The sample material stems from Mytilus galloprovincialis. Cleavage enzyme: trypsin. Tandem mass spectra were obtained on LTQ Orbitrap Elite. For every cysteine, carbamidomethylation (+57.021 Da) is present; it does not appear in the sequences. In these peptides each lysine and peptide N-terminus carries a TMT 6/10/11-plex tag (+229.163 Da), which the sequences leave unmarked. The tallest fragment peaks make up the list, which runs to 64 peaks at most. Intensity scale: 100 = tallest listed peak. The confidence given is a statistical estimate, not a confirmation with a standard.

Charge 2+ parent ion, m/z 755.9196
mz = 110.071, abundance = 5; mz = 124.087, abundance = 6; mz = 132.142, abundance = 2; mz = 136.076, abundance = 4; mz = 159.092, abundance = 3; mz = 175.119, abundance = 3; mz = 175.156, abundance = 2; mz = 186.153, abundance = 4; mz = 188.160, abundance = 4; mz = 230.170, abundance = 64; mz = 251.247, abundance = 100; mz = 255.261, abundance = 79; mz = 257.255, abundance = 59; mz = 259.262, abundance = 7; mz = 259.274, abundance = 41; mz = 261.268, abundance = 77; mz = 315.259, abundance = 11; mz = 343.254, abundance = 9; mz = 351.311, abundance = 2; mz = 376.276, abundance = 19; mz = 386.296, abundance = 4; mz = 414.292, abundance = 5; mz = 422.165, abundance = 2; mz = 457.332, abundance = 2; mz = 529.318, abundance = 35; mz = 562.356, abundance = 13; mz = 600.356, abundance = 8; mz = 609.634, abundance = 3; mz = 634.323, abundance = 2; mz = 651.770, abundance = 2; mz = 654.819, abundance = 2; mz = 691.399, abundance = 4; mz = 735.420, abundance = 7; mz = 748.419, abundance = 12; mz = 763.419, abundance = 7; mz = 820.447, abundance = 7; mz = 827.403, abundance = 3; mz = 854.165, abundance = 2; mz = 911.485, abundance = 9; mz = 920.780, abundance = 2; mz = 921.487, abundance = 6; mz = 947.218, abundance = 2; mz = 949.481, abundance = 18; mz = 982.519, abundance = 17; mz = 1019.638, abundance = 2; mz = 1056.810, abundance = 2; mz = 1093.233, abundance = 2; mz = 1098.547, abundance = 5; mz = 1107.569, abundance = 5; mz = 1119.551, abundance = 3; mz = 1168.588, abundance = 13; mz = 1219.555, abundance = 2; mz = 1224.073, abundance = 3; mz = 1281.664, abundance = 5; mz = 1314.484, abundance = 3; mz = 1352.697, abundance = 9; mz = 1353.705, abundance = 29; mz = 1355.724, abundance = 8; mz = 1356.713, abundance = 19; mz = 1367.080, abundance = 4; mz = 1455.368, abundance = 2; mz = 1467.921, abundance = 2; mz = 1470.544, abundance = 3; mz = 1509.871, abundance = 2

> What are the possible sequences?
LADAYGEWK (confident)

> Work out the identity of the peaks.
{"whole tag": 230.17, "b3+": 529.32, "y1+": 376.28, "b7+": 949.48, "y6+": 982.52, "y8+": 1168.59, "y2+": 562.36, "y4+": 748.42, "a1+": 315.26, "b1+": 343.25, "y5+": 911.49, "b4+": 600.36, "b5+": 763.42, "b6+": 820.45, "a5+": 735.42, "a7+": 921.49, "b2+": 414.29, "imm(Y)": 136.08, "y3+": 691.40, "a2+": 386.30, "imm(W)": 159.09}